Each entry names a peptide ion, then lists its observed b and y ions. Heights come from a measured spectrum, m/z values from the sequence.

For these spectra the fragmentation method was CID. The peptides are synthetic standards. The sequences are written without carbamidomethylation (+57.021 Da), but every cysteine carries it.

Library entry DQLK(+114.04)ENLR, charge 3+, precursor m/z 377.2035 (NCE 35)
175.1190=7 y1 | 201.6266=2 y3^2 | 244.0928=34 b2 | 266.1479=4 y4^2 | 288.2030=7 y2
300.1610=30 b4^2 | 357.1768=17 b3 | 364.6823=6 b5^2 | 387.2169=32 y5^2 | 402.2459=16 y3
421.7038=3 b6^2 | 443.7589=100 y6^2 | 478.2458=2 b7^2 | 507.7882=12 y7^2 | 531.2885=27 y4
599.3148=3 b4 | 728.3574=1 b5

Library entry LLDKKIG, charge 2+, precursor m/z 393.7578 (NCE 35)
189.1234=6 y2 | 227.1754=23 b2 | 280.6738=7 y5^2 | 299.6998=2 b5^2 | 317.2183=9 y3
337.2158=34 y6^2 | 342.2024=33 b3 | 356.2418=40 b6^2 | 445.3133=20 y4 | 470.2973=3 b4
560.3402=100 y5 | 598.3923=15 b5 | 673.4243=16 y6

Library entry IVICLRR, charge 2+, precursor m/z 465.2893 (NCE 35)
175.1190=68 y1 | 213.1598=53 b2 | 302.6710=13 y4^2 | 326.2438=8 b3 | 331.2201=9 y2
359.2130=81 y5^2 | 378.2335=3 b6^2 | 408.7473=50 y6^2 | 444.3041=26 y3 | 486.2745=6 b4
599.3585=4 b5 | 604.3348=27 y4 | 717.4188=28 y5 | 755.4597=100 b6 | 816.4872=1 y6

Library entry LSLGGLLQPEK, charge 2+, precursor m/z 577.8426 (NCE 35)
201.1234=9 b2 | 276.1554=4 y2 | 314.2074=8 b3 | 371.2289=8 b4 | 373.2082=100 y3
392.7318=2 y7^2 | 421.2425=2 y8^2 | 428.2504=6 b5 | 477.7846=81 y9^2 | 501.2667=46 y4
521.3006=17 y10^2 | 541.3344=22 b6 | 614.3508=51 y5 | 654.4185=23 b7 | 727.4349=17 y6
782.4771=58 b8 | 784.4564=41 y7 | 841.4778=86 y8 | 879.5298=3 b9 | 954.5618=40 y9
1008.5724=13 b10 | 1041.5939=11 y10

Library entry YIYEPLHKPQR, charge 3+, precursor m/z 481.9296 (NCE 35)
277.1547=7 b2 | 438.2641=4 y7^2 | 502.7854=2 y8^2 | 584.3171=100 y9^2 | 640.8591=4 y10^2

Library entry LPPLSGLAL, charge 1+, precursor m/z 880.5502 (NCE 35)
308.1969=10 b3 | 421.2809=6 b4 | 460.2766=1 y5 | 508.3130=6 b5 | 565.3344=13 b6
670.4134=21 y7 | 678.4185=63 b7 | 749.4556=100 b8 | 767.4662=25 y8

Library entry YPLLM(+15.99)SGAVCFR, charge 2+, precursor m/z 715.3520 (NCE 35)
261.1234=9 b2 | 322.1874=3 y2 | 374.2074=18 b3 | 472.2099=4 y8^2 | 482.2180=34 y3
487.2915=17 b4 | 528.7519=3 y9^2 | 581.2864=19 y4 | 585.2939=5 y10^2 | 634.3269=100 b5
652.3235=10 y5 | 709.3450=32 y6 | 778.3804=5 b7 | 796.3770=73 y7 | 849.4175=5 b8
943.4124=78 y8 | 948.4859=13 b9 | 1056.4965=47 y9 | 1108.5166=3 b10 | 1169.5806=28 y10
1255.5850=3 b11 | 1266.6333=2 y11

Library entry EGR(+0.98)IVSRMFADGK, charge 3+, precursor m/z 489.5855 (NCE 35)
204.1343=5 y2 | 269.1370=1 y5^2 | 344.1565=1 b3 | 390.1983=8 y4 | 412.7078=7 y7^2
456.2238=79 y8^2 | 465.7449=1 b8^2 | 505.7580=100 y9^2 | 537.2667=8 y5 | 539.2791=3 b9^2
562.3000=40 y10^2 | 632.3112=4 b11^2 | 640.8427=1 y11^2 | 668.3073=4 y6 | 669.3533=1 y12^2

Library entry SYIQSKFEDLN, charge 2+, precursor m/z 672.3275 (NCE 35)
246.1448=11 y2 | 251.1026=35 b2 | 354.1898=2 b6^2 | 361.1718=16 y3 | 364.1867=31 b3
383.1925=4 y6^2 | 426.7085=4 y7^2 | 427.7240=4 b7^2 | 490.2144=14 y4 | 492.2453=21 b4
547.2798=85 y9^2 | 549.7587=51 b9^2 | 579.2773=28 b5 | 606.3008=78 b10^2 | 628.8115=21 y10^2
637.2828=44 y5 | 707.3723=25 b6 | 765.3777=37 y6 | 852.4098=100 y7 | 854.4407=25 b7
980.4683=83 y8 | 983.4833=69 b8 | 1093.5524=29 y9 | 1098.5103=53 b9 | 1211.5942=93 b10

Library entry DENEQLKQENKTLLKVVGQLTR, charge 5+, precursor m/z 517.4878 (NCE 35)
245.0768=30 b2 | 276.1666=10 y2 | 389.2507=20 y3 | 450.7849=10 y8^2 | 488.1623=20 b4
490.6436=40 y13^3 | 493.2329=20 b8^2 | 507.3269=20 y9^2 | 557.7542=100 b9^2 | 563.8690=30 y10^2
574.3307=20 y5 | 576.3440=30 y15^3 | 614.7756=70 b10^2 | 616.2209=40 b5 | 619.0423=10 y16^3
656.7370=10 y17^3 | 673.3992=40 y6